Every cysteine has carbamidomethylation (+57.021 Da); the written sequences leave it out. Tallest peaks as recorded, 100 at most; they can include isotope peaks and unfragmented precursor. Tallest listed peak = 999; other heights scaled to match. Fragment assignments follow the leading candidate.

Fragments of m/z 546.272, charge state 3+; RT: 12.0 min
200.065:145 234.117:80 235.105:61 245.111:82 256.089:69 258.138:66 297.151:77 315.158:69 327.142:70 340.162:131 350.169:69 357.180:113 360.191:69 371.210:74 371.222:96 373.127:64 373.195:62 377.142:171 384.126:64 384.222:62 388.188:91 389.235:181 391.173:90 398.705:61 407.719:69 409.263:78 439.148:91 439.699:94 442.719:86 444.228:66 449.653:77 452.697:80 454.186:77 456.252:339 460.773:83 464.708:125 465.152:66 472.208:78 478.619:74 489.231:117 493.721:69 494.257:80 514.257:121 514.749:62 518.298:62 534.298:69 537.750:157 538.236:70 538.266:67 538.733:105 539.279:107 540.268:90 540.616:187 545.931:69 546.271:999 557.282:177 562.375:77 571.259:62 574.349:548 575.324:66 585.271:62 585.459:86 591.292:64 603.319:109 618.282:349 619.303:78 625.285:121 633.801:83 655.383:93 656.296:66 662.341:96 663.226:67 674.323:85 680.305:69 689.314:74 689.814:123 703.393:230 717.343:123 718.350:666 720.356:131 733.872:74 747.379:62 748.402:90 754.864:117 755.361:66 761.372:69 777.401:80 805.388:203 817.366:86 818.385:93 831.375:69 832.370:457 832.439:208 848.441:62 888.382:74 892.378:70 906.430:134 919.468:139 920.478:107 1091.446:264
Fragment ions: 340.16 (b3-NH3); 357.18 (b3); 371.22 (y3-H2O); 389.24 (y3); 407.72 (y7-H2O^2); 456.25 (b4); 540.27 (prec-H2O^3); 546.27 (prec^3); 574.35 (y5); 575.32 (a5); 591.29 (y10^2); 603.32 (b5); 680.31 (b12-H2O^2); 689.31 (b12^2); 689.81 (b12^2 13C); 703.39 (y6); 718.35 (b6); 805.39 (b7); 832.44 (y7); 919.47 (y8); 920.48 (y8 13C)
Proposed peptide: AREVFDSEEGKELK
Match confidence: confident
Elemental formula: C70H113N19O26; Monoisotopic mass: 1635.8104 Da; Residues the ladder does not order: A1-E3, G10-K11, L13-K14

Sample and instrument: The protein sample was treated with trypsin for digestion.